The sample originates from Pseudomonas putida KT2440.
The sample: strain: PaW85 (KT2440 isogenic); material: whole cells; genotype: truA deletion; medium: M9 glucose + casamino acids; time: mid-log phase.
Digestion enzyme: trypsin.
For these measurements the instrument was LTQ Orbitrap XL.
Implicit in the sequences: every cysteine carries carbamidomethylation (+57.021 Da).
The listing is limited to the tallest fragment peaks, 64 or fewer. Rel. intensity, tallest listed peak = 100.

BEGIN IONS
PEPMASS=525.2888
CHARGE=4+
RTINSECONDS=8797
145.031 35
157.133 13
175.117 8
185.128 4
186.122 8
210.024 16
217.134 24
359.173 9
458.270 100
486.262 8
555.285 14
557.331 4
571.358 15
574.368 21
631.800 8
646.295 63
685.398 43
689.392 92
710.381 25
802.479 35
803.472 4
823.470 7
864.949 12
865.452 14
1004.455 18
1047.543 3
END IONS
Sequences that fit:
1) IAGKPENIVENMIN(deam)GRITK (confidence 90%)
Elemental formula: C90H156N26O29S | Theoretical neutral mass: 2097.1252 Da | Precursor mass error: +0.4 ppm | Matched intensity: 38% | Bond coverage: 7 of 18 | Residues the ladder does not order: I1-A2, G3-K4, P5-N7, V9-M12, G15-K19
Identified fragments: 689.392 is y6, 802.479 is y7, 710.381 is b7, 574.368 is y5, 865.452 is y15²⁺ isotope, 157.133 is a2, 864.949 is y15²⁺, 359.173 is internal NMI, 823.470 is b8, 185.128 is b2